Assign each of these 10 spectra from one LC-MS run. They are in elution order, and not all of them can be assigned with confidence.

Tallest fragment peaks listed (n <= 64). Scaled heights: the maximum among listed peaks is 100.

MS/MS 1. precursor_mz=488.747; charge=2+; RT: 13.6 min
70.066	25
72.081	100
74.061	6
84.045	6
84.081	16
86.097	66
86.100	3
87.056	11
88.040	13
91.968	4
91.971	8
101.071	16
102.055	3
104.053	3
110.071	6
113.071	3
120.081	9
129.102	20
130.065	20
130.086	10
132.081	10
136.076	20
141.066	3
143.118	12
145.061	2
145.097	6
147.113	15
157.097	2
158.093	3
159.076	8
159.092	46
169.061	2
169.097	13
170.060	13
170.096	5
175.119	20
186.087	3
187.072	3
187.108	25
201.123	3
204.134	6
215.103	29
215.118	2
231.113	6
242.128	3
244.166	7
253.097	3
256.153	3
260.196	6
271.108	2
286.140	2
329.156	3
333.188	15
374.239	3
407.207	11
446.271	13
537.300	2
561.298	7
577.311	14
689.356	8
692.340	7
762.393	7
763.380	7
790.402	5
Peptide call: WTQDLGTR
Match probability: 95%
Backbone bonds with an ion: 6 of 7
Order not fixed by the main ion series: G6-T7
Explained peaks:
mz,ion
74.06,imm(T)
84.05,imm(Q-NH3)
86.10,imm(L/I)
88.04,imm(D)
101.07,imm(Q)
158.09,y1-NH3
159.09,imm(W)
175.12,y1
286.14,int(DLG)
333.19,y3
446.27,y4
561.30,y5
689.36,y6
790.40,y7

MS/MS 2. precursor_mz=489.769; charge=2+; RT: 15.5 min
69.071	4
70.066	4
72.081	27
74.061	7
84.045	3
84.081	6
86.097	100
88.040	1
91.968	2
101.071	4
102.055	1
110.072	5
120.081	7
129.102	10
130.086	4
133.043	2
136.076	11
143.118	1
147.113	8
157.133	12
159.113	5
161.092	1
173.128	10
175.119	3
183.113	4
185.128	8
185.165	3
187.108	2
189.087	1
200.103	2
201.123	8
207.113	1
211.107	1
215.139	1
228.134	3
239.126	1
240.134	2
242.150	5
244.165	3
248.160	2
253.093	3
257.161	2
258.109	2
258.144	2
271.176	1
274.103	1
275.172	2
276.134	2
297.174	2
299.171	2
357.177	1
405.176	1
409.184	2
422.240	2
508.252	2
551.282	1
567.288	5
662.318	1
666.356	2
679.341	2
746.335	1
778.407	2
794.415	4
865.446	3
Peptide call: ISVQEFQK
Match probability: 98%
Backbone bonds with an ion: 7 of 7
Order not fixed by the main ion series: none
Explained peaks:
mz,ion
72.08,imm(V)
84.05,imm(E-H2O)
84.08,imm(K-NH3)
86.10,imm(L/I)
101.07,imm(Q)
102.06,imm(E)
120.08,imm(F)
129.10,y1-H2O
130.09,y1-NH3
147.11,y1
159.11,int(SV-CO)
173.13,a2
183.11,b2-H2O
187.11,int(SV)
201.12,b2
228.13,int(VQ)
257.16,y2-H2O
258.11,int(QE)
258.14,y2-NH3
275.17,y2
276.13,int(FQ)
357.18,int(VQE)
405.18,int(QEF)
422.24,y3
551.28,y4
662.32,y5-NH3
679.34,y5
778.41,y6
865.45,y7

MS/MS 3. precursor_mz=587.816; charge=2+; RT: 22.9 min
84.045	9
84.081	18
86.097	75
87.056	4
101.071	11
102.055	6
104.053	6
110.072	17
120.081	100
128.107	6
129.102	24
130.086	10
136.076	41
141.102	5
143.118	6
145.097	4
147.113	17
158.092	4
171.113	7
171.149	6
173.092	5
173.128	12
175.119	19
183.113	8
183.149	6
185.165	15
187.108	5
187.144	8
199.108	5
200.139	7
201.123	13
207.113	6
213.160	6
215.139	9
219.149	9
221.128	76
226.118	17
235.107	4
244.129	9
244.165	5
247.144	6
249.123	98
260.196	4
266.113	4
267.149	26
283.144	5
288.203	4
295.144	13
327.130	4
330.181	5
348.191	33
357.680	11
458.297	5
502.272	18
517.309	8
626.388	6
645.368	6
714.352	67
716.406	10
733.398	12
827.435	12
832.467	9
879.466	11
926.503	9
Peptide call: SFIIPDNVGGR
Match probability: 70%
Explained peaks:
mz,ion
86.10,imm(L/I)
87.06,imm(N)
120.08,imm(F)
158.09,y1-NH3
175.12,y1
207.11,a2
235.11,b2
327.13,int(PDN)
330.18,b3-H2O
348.19,b3
357.68,y7^2
502.27,y5
714.35,y7
827.44,y8

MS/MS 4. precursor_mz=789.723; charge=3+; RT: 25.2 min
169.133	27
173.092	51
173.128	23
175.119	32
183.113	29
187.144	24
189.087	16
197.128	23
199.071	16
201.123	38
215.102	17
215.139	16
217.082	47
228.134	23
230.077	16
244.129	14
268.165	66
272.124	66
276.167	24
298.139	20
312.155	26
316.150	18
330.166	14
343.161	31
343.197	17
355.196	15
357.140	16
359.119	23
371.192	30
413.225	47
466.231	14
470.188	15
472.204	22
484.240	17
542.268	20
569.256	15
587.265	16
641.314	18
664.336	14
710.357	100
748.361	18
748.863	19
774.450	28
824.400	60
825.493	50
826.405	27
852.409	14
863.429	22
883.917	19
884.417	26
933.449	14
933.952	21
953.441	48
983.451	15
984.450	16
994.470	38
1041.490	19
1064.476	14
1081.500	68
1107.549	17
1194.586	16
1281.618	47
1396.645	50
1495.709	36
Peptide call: ATISEVDGVIDSIQENPADHTR
Match probability: 90%
Backbone bonds with an ion: 9 of 21
Order not fixed by the main ion series: A1-T2, S4-E5, G8-V9, I10-D19
Explained peaks:
mz,ion
173.09,b2
175.12,y1
268.17,b3-H2O
272.12,int(VDG)
276.17,y2
298.14,int(SEV-H2O)
312.16,int(ISE-H2O)
316.15,int(SEV)
330.17,int(ISE)
355.20,b4-H2O
371.19,int(IQE)
413.23,y3
484.24,b5-H2O
748.36,y13^2
748.86,y13^2 iso1
826.41,y15^2
883.92,y16^2
884.42,y16^2 iso1
933.45,y17^2
933.95,y17^2 iso1
1041.49,y19^2
1495.71,y13

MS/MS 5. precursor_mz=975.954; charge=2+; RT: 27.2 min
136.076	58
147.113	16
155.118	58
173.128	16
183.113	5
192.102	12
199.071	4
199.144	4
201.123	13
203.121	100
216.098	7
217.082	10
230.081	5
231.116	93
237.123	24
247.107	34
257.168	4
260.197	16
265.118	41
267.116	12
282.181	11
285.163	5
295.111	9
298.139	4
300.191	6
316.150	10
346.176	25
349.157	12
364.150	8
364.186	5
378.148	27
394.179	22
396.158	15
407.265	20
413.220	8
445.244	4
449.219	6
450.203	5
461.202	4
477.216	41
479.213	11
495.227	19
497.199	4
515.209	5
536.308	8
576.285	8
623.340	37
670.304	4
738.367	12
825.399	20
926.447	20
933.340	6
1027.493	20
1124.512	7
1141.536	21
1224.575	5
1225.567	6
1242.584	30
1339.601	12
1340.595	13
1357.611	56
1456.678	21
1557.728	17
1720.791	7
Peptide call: no confident match

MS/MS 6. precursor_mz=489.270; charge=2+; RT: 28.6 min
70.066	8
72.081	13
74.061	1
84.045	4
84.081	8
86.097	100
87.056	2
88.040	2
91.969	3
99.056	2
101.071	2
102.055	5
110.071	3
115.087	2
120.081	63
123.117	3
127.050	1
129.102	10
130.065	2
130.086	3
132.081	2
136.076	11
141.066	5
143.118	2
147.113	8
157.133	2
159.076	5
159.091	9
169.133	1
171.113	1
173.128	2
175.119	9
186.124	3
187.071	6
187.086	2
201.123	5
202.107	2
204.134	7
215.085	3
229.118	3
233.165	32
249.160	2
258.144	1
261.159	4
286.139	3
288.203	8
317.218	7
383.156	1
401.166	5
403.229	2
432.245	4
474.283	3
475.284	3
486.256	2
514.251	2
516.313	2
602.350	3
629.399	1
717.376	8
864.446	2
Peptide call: LFDGIDLGK
Match probability: 95%
Backbone bonds with an ion: 7 of 8
Order not fixed by the main ion series: G4-I5
Explained peaks:
mz,ion
84.08,imm(K-NH3)
86.10,imm(L/I)
88.04,imm(D)
120.08,imm(F)
129.10,y1-H2O
130.09,y1-NH3
143.12,int(GI-CO)
147.11,y1
171.11,int(GI)
186.12,y2-H2O
201.12,int(ID-CO)
204.13,y2
229.12,int(ID)
233.17,a2
261.16,b2
286.14,int(DGI)
317.22,y3
401.17,int(DGID)
432.25,y4
602.35,y6
717.38,y7
864.45,y8

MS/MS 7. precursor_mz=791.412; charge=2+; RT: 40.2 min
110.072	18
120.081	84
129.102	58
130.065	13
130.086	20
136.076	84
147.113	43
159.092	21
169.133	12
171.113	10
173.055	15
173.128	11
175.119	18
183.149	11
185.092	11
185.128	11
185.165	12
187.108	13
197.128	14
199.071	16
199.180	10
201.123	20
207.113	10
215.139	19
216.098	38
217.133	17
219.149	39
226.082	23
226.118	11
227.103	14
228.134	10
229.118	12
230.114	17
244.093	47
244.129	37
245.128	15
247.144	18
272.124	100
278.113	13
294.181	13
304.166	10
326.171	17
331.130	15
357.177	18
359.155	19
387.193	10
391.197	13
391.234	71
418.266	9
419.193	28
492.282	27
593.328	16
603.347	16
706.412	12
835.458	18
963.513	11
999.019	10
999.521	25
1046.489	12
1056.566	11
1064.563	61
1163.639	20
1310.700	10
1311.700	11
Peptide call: no confident match

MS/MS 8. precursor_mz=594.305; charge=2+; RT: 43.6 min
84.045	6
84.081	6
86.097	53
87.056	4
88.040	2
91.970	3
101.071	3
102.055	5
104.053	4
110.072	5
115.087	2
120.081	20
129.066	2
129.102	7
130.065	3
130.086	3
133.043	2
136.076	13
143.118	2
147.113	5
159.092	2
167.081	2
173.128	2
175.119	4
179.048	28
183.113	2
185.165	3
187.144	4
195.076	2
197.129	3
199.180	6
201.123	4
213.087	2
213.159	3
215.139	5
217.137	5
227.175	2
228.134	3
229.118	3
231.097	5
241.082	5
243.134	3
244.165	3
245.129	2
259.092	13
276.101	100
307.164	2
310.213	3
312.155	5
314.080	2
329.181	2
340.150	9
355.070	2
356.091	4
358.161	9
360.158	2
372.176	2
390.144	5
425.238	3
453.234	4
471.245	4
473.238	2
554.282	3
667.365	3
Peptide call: EEVLLTLNPC[Carbamidomethyl]
Match probability: 85%
Backbone bonds with an ion: 6 of 9
Order not fixed by the main ion series: L5-L7
Explained peaks:
mz,ion
84.05,imm(E-H2O)
86.10,imm(L/I)
87.06,imm(N)
102.06,a1
133.04,imm(C(cam))
179.05,y1
185.17,int(VL-CO)
187.14,int(LT-CO)
197.13,int(LT-H2O)
199.18,int(LL-CO)
201.12,int(EV-CO)
213.16,int(VL)
215.14,int(LT)
227.18,int(LL)
228.13,int(LN)
229.12,int(EV)
231.10,a2
241.08,b2-H2O
259.09,b2
276.10,y2
329.18,int(TLN)
340.15,b3-H2O
358.16,b3
390.14,y3
453.23,b4-H2O
471.25,b4
667.37,b6-H2O

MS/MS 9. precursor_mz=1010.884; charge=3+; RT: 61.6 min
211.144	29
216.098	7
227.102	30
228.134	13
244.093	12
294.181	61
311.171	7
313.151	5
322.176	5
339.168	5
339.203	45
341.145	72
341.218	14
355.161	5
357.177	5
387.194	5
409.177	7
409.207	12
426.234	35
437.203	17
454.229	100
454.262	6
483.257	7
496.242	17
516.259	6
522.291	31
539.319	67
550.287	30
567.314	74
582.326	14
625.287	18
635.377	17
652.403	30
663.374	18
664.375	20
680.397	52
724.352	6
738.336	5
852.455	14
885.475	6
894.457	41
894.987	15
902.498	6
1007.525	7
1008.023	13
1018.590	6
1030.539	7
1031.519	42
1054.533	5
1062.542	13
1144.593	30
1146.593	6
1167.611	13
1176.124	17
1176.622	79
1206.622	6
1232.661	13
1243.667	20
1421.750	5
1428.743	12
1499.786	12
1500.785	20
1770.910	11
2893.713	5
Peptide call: no confident match

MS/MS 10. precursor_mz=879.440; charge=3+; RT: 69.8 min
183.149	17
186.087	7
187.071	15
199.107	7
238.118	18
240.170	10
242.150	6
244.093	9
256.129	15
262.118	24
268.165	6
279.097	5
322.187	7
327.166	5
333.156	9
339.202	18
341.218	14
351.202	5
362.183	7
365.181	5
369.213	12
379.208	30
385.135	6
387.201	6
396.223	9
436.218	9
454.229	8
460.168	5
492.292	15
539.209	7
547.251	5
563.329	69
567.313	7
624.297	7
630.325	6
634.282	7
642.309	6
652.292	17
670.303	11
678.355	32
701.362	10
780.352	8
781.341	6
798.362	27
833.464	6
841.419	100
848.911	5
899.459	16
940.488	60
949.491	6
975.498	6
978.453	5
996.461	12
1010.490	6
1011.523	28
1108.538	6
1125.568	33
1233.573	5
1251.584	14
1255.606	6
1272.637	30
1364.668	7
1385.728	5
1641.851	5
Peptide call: unknown

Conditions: The proteins underwent trypsin digestion. Measured on Q Exactive (HCD).